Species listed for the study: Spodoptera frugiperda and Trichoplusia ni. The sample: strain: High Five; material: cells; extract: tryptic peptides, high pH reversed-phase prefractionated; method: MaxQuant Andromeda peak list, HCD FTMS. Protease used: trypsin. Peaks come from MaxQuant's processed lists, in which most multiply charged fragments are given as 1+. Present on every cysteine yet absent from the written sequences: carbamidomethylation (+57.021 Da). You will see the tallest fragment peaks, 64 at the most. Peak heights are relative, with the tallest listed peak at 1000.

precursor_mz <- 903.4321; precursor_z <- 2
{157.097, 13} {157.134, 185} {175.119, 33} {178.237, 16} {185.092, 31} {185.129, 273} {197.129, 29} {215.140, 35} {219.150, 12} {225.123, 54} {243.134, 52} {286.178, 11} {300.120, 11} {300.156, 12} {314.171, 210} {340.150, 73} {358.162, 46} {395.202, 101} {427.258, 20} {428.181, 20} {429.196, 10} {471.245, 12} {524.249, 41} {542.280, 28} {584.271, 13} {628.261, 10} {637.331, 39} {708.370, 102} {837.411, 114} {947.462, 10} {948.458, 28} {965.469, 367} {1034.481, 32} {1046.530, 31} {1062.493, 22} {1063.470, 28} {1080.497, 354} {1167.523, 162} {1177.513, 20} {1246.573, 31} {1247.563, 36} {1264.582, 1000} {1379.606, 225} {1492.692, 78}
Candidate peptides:
1. ALELDPSN(deam)QEALEGYR 0.99
Chemical formula: C77H120N20O30
Calculated mass: 1804.8479 Da
Error: +1.0 ppm
Intensity explained: 96%
From protein: Stress-induced-phosphoprotein 1 (LOC113497453, A0A7E5VWU5)
Location: 456-471
Organism: Trichoplusia ni
Observed mass: 1804.850 Da
Assignments: [(157.097, "internal-PS-CO"), (157.134, "a2"), (175.119, "y1"), (185.092, "internal-PS"), (185.129, "b2"), (215.140, "internal-LE-CO"), (225.123, "internal-LE-H2O"), (243.134, "internal-LE"), (286.178, "a3"), (300.120, "internal-DPS"), (300.156, "internal-LEG"), (314.171, "b3"), (340.150, "internal-ELD-H2O"), (358.162, "internal-ELD"), (395.202, "y3"), (427.258, "b4"), (428.181, "internal-PSN(deam)Q"), (471.245, "internal-LELD"), (524.249, "y4"), (542.280, "b5"), (584.271, "y10 2+"), (628.261, "internal-PSN(deam)QEA"), (637.331, "y5"), (708.370, "y6"), (837.411, "y7"), (947.462, "y8-H2O"), (965.469, "y8"), (1062.493, "y9-H2O"), (1063.470, "y9-NH3"), (1080.497, "y9"), (1167.523, "y10"), (1246.573, "y11-H2O"), (1247.563, "y11-NH3"), (1264.582, "y11"), (1379.606, "y12"), (1492.692, "y13")]